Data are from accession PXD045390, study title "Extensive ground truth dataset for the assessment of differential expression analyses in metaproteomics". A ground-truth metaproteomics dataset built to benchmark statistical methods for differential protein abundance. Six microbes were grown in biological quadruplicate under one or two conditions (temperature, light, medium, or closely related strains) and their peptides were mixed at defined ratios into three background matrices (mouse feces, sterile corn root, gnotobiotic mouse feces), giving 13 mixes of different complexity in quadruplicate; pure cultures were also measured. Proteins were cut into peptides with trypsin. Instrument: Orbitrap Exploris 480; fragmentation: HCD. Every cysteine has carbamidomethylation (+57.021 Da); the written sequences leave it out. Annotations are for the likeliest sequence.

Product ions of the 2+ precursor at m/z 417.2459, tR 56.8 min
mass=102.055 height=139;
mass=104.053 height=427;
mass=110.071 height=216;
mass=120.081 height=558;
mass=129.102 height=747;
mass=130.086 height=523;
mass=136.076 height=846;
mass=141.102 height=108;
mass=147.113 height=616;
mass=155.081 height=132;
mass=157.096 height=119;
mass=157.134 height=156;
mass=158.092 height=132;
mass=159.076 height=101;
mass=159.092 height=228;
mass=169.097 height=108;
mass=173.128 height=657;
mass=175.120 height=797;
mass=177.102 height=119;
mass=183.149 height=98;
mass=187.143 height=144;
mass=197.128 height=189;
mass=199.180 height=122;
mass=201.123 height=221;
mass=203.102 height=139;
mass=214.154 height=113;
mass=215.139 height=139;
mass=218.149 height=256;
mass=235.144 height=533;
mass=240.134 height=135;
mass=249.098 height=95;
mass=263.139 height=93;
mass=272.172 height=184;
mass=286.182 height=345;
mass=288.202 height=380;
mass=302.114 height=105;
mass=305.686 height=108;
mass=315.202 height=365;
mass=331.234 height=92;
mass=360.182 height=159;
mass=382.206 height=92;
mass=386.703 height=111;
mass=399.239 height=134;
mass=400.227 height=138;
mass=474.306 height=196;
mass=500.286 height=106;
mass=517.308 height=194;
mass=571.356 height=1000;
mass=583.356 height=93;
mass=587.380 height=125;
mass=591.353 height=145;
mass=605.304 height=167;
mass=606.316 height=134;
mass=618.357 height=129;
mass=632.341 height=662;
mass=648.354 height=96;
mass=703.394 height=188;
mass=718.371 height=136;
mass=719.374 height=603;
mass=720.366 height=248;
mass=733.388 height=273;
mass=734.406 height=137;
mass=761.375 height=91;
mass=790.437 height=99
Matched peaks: y1+ = 175.120, y2+ = 288.202, y4+ = 474.306, y5+ = 571.356, y5++ = 286.182, b2+ = 263.139, y1-NH3+ = 158.092, a2+ = 235.144, Imm-Y = 136.076
Best hit: VYPSVIR (prob. 0.95)
Modifications: none; Formula: C39H64N10O10; Mass error: -4.1 ppm; Explained intensity: 27%; Backbone bonds with an ion: 4 of 6; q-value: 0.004; Source protein: Uncharacterized protein (RL2838, Q1MFE6); Position in protein: 114-120; Precursor neutral mass: 832.477 Da